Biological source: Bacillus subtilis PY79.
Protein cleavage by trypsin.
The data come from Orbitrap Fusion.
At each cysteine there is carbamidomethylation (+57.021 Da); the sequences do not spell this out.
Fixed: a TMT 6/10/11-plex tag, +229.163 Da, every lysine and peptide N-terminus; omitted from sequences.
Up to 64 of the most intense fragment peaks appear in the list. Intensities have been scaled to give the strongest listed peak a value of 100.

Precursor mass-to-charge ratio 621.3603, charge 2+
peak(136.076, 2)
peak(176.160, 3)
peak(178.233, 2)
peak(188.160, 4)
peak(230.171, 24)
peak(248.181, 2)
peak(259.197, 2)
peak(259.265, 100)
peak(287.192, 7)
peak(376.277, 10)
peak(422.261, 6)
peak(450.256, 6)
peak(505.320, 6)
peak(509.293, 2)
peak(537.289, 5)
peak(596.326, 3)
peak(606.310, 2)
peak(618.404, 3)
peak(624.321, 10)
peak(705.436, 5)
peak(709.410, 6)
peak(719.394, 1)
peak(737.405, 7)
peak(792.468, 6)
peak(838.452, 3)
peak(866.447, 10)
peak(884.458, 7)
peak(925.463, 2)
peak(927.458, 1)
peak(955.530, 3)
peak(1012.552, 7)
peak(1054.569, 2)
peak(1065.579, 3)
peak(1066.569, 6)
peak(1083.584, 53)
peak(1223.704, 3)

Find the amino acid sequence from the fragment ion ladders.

At charge 2+, a precursor m/z of 621.3603 gives a neutral mass of 1240.706 Da.

For the y series, read from the C-terminus and start from water plus a proton (19.018):
y1 376.277: +357.259 = K(+229.16)
y2 505.320: +129.043 = E
y3 618.404: +113.084 = L/I
y4 705.436: +87.032 = S
y5 792.468: +87.032 = S
y6 955.530: +163.062 = Y
From the last y ion to the intact peptide (MH+): 286.18 = G with the terminal +229.16

b ions: N-terminus first, starting mass one proton (1.007):
b1 287.192: +286.185 = G with the terminal +229.16
b2 450.256: +163.064 = Y
b3 537.289: +87.033 = S
b4 624.321: +87.032 = S
b5 737.405: +113.084 = L/I
b6 866.447: +129.042 = E
The last b ion falls 357.26 short of MH+ minus water, which corresponds to K(+229.16)

Match = GYSSLEK, mass (calc.) = 1240.707 Da. The masses do not tell L from I, so that choice is not read from the ladders.

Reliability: 99%
Peak labels: 376.277 -> y1, 505.320 -> y2, 618.404 -> y3, 705.436 -> y4, 792.468 -> y5, 955.530 -> y6, 287.192 -> b1, 450.256 -> b2, 537.289 -> b3, 624.321 -> b4, 737.405 -> b5, 866.447 -> b6, 606.310 -> b4-H2O, 719.394 -> b5-H2O, 259.197 -> a1, 422.261 -> a2, 509.293 -> a3, 596.326 -> a4, 709.410 -> a5, 838.452 -> a6, 136.076 -> immonium Y, 230.171 -> whole tag